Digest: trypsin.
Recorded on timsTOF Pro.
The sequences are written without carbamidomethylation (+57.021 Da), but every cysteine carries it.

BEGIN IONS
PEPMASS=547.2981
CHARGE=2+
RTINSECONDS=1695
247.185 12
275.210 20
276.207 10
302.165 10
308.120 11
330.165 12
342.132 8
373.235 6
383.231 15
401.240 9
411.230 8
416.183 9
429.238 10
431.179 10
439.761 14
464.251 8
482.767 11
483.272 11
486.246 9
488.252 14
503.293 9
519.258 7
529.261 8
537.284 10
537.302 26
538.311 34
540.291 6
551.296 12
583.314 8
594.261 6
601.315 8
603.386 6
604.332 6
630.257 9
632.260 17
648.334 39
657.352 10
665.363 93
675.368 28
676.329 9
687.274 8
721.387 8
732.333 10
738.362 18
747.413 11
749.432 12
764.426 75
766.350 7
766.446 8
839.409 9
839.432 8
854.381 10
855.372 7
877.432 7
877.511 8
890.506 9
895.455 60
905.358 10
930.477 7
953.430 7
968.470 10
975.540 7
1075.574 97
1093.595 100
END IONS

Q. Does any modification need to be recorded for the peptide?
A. The answer is no.

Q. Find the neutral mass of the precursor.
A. 1092.582 Da = 2 × (m/z − 1.00728).

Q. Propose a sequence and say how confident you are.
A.
- ESLVQFDKK (secure, 99%)

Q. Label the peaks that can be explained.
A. y2 275.210; y4 537.302; y5 665.363; y6 764.426; y7 877.511; y8 2+ 482.767; b3 330.165; b4 429.238; y5-NH3 648.334; y6-NH3 747.413; b4-H2O 411.230; a4 401.240; int(QFDK) 519.258; y8 2+ 13C 483.272

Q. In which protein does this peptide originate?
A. HlyD family secretion protein (SAMN05444388_101243, A0A1M5G416), residues 307 to 315; number of other genes with the same peptide: 1.

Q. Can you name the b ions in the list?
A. b3 and b4.

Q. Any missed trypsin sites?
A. Yes, 1: after K8.

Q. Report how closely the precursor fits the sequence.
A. Computed m/z 547.2980, giving +0.1 ppm error.